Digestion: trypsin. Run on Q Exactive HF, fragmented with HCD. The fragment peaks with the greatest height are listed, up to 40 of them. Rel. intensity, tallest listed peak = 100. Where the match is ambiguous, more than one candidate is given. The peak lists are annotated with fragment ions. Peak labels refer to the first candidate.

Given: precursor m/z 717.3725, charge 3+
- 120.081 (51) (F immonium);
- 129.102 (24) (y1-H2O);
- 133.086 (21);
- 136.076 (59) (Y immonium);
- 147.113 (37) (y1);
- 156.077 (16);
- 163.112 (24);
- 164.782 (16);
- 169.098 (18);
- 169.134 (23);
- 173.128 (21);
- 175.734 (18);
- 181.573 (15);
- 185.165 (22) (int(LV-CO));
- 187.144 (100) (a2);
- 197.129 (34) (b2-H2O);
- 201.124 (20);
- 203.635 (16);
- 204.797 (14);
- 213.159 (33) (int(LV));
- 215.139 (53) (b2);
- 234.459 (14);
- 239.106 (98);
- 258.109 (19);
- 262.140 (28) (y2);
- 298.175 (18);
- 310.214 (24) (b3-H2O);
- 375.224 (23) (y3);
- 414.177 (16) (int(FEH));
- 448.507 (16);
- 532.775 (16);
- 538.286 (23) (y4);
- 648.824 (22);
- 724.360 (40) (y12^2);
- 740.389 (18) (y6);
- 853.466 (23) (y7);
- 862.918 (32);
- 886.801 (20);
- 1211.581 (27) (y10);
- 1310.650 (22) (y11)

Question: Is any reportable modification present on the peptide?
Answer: Negative.

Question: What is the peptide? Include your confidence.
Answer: LTLVFEHVDQDLTTYLDK
Chance of being right: 99%

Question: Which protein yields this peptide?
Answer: Cyclin-dependent kinase 6 (CDK6, Q00534), residues 94 to 111.